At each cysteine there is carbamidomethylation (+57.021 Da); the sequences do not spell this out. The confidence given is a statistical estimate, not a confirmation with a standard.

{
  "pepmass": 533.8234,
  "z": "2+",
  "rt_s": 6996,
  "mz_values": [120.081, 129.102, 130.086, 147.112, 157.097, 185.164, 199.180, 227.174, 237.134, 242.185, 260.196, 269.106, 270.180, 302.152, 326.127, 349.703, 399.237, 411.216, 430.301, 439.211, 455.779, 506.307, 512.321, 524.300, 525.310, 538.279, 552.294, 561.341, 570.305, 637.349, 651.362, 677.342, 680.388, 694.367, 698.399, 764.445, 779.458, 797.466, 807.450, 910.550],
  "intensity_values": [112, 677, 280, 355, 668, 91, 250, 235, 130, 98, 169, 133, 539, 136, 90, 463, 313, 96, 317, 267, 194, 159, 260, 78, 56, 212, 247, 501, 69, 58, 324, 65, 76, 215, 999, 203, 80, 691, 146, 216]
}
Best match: (carb)-LLVHMGLLK [99%]
Elemental formula: C49H87N13O11S
Calculated mass: 1065.6369 Da
Error: -4.3 ppm
Explained intensity: 82%
Backbone bonds with an ion: 8 of 8
Protein's organism: Homo sapiens
Neutral mass: 1065.632 Da
Order not shown by the fragments: none
Annotation: a(1) = 129.102 | y(1)-17 = 130.086 | y(1) = 147.112 | b(1) = 157.097 | internal-LL-28 = 199.180 | internal-LL = 227.174 | internal-VH = 237.134 | a(2) = 242.185 | y(2) = 260.196 | internal-HM = 269.106 | b(2) = 270.180 | internal-MGL = 302.152 | internal-HMG = 326.127 | y(6)^2 = 349.703 | y(7)^2 = 399.237 | y(4) = 430.301 | internal-HMGL = 439.211 | y(8)^2 = 455.779 | b(4) = 506.307 | precursor-17^2 = 525.310 | y(5) = 561.341 | b(5) = 637.349 | b(6) = 694.367 | y(6) = 698.399 | a(7) = 779.458 | y(7) = 797.466 | b(7) = 807.450 | y(8) = 910.550

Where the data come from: Biological source: Homo sapiens. The sample: run type: fraction series; strain: HEK293; material: cells; dose: 1 mg peptide; fraction: 06. The peptides come from proteins digested with trypsin. MS2 fragmentation method: HCD.